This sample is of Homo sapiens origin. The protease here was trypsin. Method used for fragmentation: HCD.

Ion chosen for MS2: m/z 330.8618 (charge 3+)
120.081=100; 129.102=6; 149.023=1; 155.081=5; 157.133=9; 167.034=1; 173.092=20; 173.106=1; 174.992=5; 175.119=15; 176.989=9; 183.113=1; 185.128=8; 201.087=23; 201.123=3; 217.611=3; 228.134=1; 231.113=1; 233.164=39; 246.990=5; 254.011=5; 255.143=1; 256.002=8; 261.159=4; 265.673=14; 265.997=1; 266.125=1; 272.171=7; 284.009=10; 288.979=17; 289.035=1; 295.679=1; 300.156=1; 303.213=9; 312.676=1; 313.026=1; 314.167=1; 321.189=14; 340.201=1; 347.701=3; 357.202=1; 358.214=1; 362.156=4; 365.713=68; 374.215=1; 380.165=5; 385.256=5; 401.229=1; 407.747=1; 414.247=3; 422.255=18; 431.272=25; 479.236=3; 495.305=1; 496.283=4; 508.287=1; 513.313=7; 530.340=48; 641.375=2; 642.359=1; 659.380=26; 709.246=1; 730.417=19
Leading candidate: FIAEVQKR
Est. probability: 99%
Other possibilities: none found
Modifications: none
Precursor error: -2.3 ppm
Share of listed intensity explained: 78%
Organism: Homo sapiens
Precursor neutral mass: 989.564 Da
Order taken from the database: none
Fragment assignments:
120.081=100 "imm F"; 129.102=6 "none"; 149.023=1 "none"; 155.081=5 "none"; 157.133=9 "internal-IA-CO"; 167.034=1 "none"; 173.092=20 "internal-AE-CO"; 173.106=1 "none"; 174.992=5 "none"; 175.119=15 "y1"; 176.989=9 "none"; 183.113=1 "none"; 185.128=8 "internal-IA"; 201.087=23 "internal-AE"; 201.123=3 "none"; 217.611=3 "none"; 228.134=1 "internal-VQ"; 231.113=1 "none"; 233.164=39 "a2"; 246.990=5 "none"; 254.011=5 "none"; 255.143=1 "none"; 256.002=8 "none"; 261.159=4 "b2"; 265.673=14 "y4++"; 265.997=1 "none"; 266.125=1 "none"; 272.171=7 "none"; 284.009=10 "none"; 288.979=17 "none"; 289.035=1 "none"; 295.679=1 "none"; 300.156=1 "internal-AEV"; 303.213=9 "y2"; 312.676=1 "none"; 313.026=1 "none"; 314.167=1 "none"; 321.189=14 "y5-H2O++"; 340.201=1 "none"; 347.701=3 "none"; 357.202=1 "y6-NH3++"; 358.214=1 "none"; 362.156=4 "none"; 365.713=68 "y6++"; 374.215=1 "none"; 380.165=5 "none"; 385.256=5 "none"; 401.229=1 "none"; 407.747=1 "none"; 414.247=3 "y3-NH3"; 422.255=18 "y7++"; 431.272=25 "y3"; 479.236=3 "none"; 495.305=1 "none"; 496.283=4 "none"; 508.287=1 "none"; 513.313=7 "y4-NH3"; 530.340=48 "y4"; 641.375=2 "y5-H2O"; 642.359=1 "y5-NH3"; 659.380=26 "y5"; 709.246=1 "none"; 730.417=19 "y6"